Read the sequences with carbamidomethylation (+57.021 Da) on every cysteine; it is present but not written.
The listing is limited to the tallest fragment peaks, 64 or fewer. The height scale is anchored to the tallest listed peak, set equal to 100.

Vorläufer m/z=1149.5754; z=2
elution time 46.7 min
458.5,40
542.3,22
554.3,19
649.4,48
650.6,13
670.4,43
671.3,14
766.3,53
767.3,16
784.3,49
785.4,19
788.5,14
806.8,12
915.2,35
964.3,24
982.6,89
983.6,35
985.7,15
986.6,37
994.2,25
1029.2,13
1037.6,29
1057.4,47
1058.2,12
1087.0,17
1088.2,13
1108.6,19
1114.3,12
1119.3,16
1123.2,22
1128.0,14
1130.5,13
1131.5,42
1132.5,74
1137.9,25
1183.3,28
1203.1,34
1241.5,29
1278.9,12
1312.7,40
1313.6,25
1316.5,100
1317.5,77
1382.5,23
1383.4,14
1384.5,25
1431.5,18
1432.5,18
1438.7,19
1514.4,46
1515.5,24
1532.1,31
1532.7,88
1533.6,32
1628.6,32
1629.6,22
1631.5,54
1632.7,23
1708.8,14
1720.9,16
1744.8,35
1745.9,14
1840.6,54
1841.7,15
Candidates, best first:
1) SHSNKLVTDCVAAMNPDAVLR - 99%
Formula: C95H160N30O32S2; Monoisotopic mass: 2297.1256 Da; Matched intensity: 67%; Bond coverage: 13 of 20; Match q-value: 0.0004; Protein match: 3'(2'),5'-bisphosphate nucleotidase 1 (BPNT1, O95861); Position in protein: 197-217; Species: Homo sapiens; Neutral mass: 2297.136 Da; Order taken from the database: S1-H2, N4-K5, C10-V11, P16-D17, A18-R21
Peak labels:
y4	458.5
y6 +PD	670.4
y7 +N	784.3
y8 +M	915.2
y9 +A	986.6
y10 +A	1057.4
y12 +CV	1316.5
y13 +D	1431.5
y14 +T	1532.7
y15 +V	1631.5
y16 +L	1744.8
y18^2 +NK	994.2
y19^2 +S	1037.6
b5	554.3
b7 +LV	766.3
b9 +TD	982.6
b11 +CV	1241.5
b12 +A	1312.7
b14 +AM	1514.4
b15 +N	1628.6
b17 +PD	1840.6
b9-18	964.3
y6 iso1	671.3
b7 iso1	767.3
y7 iso1	785.4
b9 iso1	983.6
y10 iso1	1058.2
b12 iso1	1313.6
y12 iso1	1317.5
y13 iso1	1432.5
b14 iso1	1515.5
y14 iso1	1533.6
b15 iso1	1629.6
y16 iso1	1745.9
b17 iso1	1841.7

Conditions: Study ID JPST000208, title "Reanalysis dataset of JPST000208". The sample under study is from Homo sapiens. Proteins were cut into peptides with trypsin. These spectra were measured on LTQ Orbitrap Velos. Low-resolution MS/MS; allow 0.5 m/z on fragment masses.